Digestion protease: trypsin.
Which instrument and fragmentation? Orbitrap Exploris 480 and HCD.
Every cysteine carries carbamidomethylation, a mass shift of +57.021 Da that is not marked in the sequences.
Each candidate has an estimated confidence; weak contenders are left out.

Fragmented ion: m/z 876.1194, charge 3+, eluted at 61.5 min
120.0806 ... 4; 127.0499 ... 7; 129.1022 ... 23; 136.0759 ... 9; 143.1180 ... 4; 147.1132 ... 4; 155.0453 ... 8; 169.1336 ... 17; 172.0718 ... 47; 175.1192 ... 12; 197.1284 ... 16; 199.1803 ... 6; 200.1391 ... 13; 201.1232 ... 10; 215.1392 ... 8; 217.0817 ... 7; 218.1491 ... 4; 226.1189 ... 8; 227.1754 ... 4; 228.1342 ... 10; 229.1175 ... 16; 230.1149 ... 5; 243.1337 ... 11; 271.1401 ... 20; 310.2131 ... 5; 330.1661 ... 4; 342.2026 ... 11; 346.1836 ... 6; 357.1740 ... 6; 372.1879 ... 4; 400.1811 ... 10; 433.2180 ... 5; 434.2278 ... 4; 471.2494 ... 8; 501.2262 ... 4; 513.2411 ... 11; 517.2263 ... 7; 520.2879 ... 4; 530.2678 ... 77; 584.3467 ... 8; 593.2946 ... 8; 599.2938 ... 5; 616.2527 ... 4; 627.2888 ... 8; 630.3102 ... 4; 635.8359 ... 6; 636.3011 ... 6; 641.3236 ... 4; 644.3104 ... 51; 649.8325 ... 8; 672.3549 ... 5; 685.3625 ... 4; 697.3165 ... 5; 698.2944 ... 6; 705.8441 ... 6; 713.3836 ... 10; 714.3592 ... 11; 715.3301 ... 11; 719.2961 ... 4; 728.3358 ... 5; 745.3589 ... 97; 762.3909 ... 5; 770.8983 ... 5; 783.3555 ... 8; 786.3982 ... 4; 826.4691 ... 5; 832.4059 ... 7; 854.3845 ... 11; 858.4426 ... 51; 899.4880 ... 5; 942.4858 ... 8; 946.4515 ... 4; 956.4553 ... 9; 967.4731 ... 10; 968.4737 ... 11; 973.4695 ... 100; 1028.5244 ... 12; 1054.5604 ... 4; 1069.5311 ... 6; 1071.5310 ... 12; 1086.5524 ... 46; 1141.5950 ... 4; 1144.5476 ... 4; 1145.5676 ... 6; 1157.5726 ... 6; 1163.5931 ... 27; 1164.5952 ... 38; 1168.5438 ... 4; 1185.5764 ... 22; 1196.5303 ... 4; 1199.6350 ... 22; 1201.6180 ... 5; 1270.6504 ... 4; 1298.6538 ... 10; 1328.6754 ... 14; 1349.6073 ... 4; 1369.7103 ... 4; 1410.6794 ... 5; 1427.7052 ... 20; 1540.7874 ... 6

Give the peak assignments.
y_1 +R = 175.12; y_3 +GN = 346.18; y_4 +S = 433.22; y_5 +P = 530.27; y_6 +N = 644.31; y_7 +T = 745.36; y_8 +I = 858.44; y_9 +D = 973.47; y_10 +L = 1086.55; y_11 +L = 1199.64; y_12 +E = 1328.68; b_2 +GN = 172.07; b_3 +V = 271.14; b_4 +E = 400.18; b_5 +T = 501.23; b_6 +D = 616.25; b_7 +V = 715.33; b_9 +KV = 942.49; b_10 +E = 1071.53; b_11 +N = 1185.58; b_11²⁺ = 593.29; b_12 +I = 1298.65; b_12²⁺ = 649.83; b_13 +E = 1427.71; b_13²⁺ = 714.36; b_14 +L = 1540.79; b_14²⁺ = 770.90; y_5-NH3 = 513.24; y_6-NH3 = 627.29; y_7-NH3 = 728.34; y_10-NH3 = 1069.53; y_19-H2O²⁺ = 1054.56; b_2-NH3 = 155.05; b_7-H2O = 697.32; b_7-NH3 = 698.29; b_11-NH3 = 1168.54; b_12-NH3²⁺ = 641.32; b_13-NH3 = 1410.68; b_13-NH3²⁺ = 705.84; b_14-NH3²⁺ = 762.39; a_4 = 372.19; a_11 = 1157.57; int IT-H2O = 197.13; int LL-CO = 199.18; int NI-CO = 200.14; int VE-CO = 201.12; int IT = 215.14; int TD = 217.08; int LL = 227.18; int NI = 228.13; int VE = 229.12; int IE = 243.13; int VET = 330.17; int LLD = 342.20; int ENI = 357.17

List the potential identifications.
GNVETDVKVENIELLDITNPSGNR (99%)

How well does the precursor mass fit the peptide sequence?
Calculation gives m/z 876.1155, hence an error of +4.5 ppm.